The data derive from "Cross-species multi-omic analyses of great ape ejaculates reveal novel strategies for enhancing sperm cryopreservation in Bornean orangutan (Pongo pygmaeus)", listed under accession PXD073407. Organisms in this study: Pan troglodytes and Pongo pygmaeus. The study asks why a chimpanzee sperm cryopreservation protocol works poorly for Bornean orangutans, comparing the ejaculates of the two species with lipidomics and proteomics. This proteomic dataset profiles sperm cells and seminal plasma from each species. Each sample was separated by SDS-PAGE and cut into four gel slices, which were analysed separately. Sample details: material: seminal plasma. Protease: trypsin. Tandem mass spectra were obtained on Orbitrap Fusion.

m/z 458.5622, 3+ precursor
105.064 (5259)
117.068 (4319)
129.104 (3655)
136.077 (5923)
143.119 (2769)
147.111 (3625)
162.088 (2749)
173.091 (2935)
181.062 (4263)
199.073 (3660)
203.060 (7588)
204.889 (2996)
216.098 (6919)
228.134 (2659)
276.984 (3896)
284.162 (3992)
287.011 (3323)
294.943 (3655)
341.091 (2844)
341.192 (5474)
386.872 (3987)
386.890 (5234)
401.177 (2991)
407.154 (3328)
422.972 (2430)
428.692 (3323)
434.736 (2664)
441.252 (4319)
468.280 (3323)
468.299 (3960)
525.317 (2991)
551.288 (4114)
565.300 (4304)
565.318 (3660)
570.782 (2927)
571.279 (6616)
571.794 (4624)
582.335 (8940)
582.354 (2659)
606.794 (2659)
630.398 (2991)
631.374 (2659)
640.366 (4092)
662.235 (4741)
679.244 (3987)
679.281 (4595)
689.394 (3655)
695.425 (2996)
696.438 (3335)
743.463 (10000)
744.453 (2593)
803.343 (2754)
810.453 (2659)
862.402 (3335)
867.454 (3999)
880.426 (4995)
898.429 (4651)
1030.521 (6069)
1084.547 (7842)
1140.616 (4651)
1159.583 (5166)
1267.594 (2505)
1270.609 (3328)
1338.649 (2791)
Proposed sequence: (+57.02)-SQQYDLNALHK
How sure: uncertain, 60%
Alternatives: SQQYDLNALH(+57.02)K, outside chance, 5%; SQQYD(+57.02)LNALHK, outside chance, 5%
Assigned peaks (top candidate):
y5	582.34
y9-NH3	1084.55
imm. Y	136.08
b5-NH3	662.24
b5	679.28
a1	117.07
y9^2	551.29
y4	468.30
y5-NH3	565.32
y1-H2O	129.10
y1	147.11
y6	695.43
b3	401.18
y10-NH3^2	606.79
y7	810.45